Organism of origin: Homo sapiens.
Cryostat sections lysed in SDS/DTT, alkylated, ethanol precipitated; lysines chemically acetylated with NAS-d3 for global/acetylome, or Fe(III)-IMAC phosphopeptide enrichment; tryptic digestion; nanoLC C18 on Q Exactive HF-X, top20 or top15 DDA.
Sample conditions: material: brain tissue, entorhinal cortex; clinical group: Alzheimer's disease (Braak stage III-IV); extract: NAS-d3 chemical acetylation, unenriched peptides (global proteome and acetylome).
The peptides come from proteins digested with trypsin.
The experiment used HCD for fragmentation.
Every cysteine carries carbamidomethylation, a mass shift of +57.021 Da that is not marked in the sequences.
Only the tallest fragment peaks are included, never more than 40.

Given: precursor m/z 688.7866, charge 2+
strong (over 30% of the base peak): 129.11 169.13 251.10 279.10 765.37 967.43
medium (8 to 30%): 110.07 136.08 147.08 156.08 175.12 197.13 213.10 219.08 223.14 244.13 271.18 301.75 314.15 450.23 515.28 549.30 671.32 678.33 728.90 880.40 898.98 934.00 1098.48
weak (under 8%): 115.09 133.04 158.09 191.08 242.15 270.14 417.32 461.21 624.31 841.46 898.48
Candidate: DYMSDSEVSSTR
Estimated confidence: confident
Modifications: none
Formula: C54H85N15O25S
Calculated mass: 1375.5562 Da
Intensity explained: 53%
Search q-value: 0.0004
Taxon: Homo sapiens
Observed mass: 1375.559 Da
Residues whose order the peaks leave open: D1-Y2, S9-T11
Fragment annotation: 251.10 -> a2, 967.43 -> y9, 279.10 -> b2, 765.37 -> y7, 1098.48 -> y10, 175.12 -> y1, 880.40 -> y8, 450.23 -> y4, 549.30 -> y5, 136.08 -> imm(Y), 678.33 -> y6, 219.08 -> internal MS, 191.08 -> internal MS-CO, 158.09 -> y1-NH3